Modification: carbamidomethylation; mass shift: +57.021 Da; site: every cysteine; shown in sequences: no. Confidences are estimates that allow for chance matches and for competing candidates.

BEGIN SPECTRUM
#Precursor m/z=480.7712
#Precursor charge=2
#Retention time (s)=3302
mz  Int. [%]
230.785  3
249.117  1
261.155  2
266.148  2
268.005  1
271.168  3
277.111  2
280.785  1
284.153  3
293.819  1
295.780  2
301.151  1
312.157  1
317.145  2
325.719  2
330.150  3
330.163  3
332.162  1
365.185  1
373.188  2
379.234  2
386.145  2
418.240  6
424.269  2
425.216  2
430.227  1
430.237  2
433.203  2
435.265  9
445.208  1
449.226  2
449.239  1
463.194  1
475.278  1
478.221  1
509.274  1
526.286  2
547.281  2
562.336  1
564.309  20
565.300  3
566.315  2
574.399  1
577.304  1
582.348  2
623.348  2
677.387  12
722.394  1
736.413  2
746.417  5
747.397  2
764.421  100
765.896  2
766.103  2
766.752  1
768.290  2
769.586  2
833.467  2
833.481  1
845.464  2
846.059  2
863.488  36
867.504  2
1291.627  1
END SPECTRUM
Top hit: PVSIEFIR [confident]
Modified residues: none | Chemical formula: C45H73N11O12 | Matched intensity: 72% | Backbone bonds with an ion: 5 of 7 | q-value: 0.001 | Observed mass: 959.528 Da | Peptide ends: one end was not made by the enzyme
Peak annotations:
ion	m/z
y6	764.421
y7	863.488
y4	564.309
y5	677.387
y3	435.265
y3-NH3	418.240
y6-H2O	746.417
b3	284.153
int. SIE	330.163
y2-NH3	271.168
b4-H2O	379.234
y7-H2O	845.464
b3-H2O	266.148
int. FI	261.155
y6-NH3	747.397
y4-NH3	547.281
b5	526.286

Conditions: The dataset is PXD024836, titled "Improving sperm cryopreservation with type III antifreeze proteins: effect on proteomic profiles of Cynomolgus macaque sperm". Recorded for this sample: organism: Macaca fascicularis; material: sperm. The protease used was trypsin. Mass spectrometer used: timsTOF Pro.